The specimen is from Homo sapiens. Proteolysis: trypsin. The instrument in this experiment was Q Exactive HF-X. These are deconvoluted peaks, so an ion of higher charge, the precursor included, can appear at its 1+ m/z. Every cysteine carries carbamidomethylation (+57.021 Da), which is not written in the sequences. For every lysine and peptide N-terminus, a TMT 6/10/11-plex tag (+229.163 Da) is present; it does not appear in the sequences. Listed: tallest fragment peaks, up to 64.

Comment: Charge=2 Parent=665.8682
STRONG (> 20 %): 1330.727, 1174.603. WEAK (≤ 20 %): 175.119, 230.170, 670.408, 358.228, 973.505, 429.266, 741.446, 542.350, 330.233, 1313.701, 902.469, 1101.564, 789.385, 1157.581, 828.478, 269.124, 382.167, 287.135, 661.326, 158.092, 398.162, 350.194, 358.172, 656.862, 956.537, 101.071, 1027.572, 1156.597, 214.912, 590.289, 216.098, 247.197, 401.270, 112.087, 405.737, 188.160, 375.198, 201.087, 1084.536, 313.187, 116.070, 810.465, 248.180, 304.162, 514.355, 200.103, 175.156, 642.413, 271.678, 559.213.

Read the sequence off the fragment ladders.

The precursor ion (m/z 665.8682, charge 2+) has a neutral mass of 1329.722 Da.

y series, reading in from the C-terminus, initial value water plus a proton (19.018):
y1 175.119: +156.101 = R
y2 304.162: +129.043 = E
y3 375.198: +71.036 = A
y5 590.289: +215.091 = a gap (could be N + T, or Q + S, in either order)
y6 661.326: +71.037 = A
y7 789.385: +128.059 = Q
y8 902.469: +113.084 = L/I
y9 973.505: +71.036 = A
What is left from the last y ion to MH+: 357.22 = Q with the terminal +229.16

The b series goes from the N-terminus, and its starting value is a proton (1.007):
b1 358.228: +357.221 = Q with the terminal +229.16
b2 429.266: +71.038 = A
b3 542.350: +113.084 = L/I
b4 670.408: +128.058 = Q
b5 741.446: +71.038 = A
b6 828.478: +87.032 = S
b7 956.537: +128.059 = Q
b8 1027.572: +71.035 = A
Final b -> MH+ less water: 285.15 = a gap (could be E + R, or V + W, in either order)

Calculated mass 1329.720 Da; matched peptide QALQASQAER. The masses do not tell L from I, so that choice is not read from the ladders.

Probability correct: 0.99
Interpreted peaks: 101.071 -> Q immonium; 112.087 -> R-NH3 immonium; 158.092 -> y1-NH3; 175.119 -> y1; 230.170 -> intact tag; 287.135 -> y2-NH3; 304.162 -> y2; 313.187 -> int(ALQ); 330.233 -> a1; 358.172 -> y3-NH3; 358.228 -> b1; 375.198 -> y3; 401.270 -> a2; 429.266 -> b2; 514.355 -> a3; 542.350 -> b3; 590.289 -> y5; 642.413 -> a4; 656.862 -> p-H2O++; 661.326 -> y6; 670.408 -> b4; 741.446 -> b5; 789.385 -> y7; 810.465 -> b6-H2O; 828.478 -> b6; 902.469 -> y8; 956.537 -> b7; 973.505 -> y9; 1027.572 -> b8; 1330.727 -> p